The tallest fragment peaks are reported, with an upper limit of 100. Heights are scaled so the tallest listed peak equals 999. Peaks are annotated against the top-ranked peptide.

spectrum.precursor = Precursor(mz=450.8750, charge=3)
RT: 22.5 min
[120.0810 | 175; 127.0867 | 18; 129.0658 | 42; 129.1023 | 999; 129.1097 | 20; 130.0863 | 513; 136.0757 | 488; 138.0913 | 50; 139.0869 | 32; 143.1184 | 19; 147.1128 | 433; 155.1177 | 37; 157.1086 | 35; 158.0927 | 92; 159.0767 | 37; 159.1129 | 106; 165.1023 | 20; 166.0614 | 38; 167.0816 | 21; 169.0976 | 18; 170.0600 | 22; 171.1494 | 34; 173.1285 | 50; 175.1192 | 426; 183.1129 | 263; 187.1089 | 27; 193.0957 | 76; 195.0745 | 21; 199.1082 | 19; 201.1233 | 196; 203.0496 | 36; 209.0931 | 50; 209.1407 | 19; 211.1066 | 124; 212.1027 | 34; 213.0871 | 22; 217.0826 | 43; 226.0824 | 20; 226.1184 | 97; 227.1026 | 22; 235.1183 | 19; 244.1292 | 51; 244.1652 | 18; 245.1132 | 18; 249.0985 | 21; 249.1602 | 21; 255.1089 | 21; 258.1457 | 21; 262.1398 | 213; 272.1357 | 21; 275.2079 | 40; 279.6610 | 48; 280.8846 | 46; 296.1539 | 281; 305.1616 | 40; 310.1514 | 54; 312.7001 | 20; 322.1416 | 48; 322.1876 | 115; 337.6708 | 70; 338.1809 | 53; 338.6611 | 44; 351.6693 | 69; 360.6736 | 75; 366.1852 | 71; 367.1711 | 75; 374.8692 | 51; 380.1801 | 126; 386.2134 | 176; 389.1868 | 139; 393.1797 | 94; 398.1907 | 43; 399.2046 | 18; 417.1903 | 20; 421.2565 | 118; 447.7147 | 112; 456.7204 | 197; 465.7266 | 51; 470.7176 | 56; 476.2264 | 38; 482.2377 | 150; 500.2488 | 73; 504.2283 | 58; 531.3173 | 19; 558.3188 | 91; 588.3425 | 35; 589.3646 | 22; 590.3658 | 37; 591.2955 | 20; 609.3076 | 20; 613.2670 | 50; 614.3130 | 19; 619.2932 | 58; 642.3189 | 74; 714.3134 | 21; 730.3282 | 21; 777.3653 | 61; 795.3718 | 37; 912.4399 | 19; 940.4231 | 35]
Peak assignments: 147.1128 y1, 262.1398 y2, 393.1797 y3, 613.2670 y5, 714.3134 y6, 500.2488 b4, 795.3718 b7, 398.1907 b7 2+, 129.1023 y1-H2O, 130.0863 y1-NH3, 244.1292 y2-H2O, 245.1132 y2-NH3, 211.1066 b2-H2O, 482.2377 b4-H2O, 619.2932 b5-H2O, 310.1514 b5-H2O 2+, 360.6736 b6-H2O 2+, 777.3653 b7-H2O, 389.1868 b7-H2O 2+, 940.4231 b8-H2O, 470.7176 b8-H2O 2+, 201.1233 a2, 322.1416 internal TGY, 136.0757 Imm-Y
Sequence: EVDRHTGYMDK
Confidence in the match: very high, 99%
Mods: none
Calculated mass: 1349.6034 Da
Precursor mass error: -0.2 ppm
Explained intensity: 47%
Protein's organism: Treponema denticola

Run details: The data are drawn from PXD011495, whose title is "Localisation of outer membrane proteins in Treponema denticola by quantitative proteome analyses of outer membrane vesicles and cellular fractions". The biological source of the sample is Treponema denticola ATCC 35405. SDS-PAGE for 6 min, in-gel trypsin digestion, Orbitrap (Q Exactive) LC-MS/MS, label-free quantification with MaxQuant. The proteins had been digested by trypsin. Instrument: Q Exactive, HCD.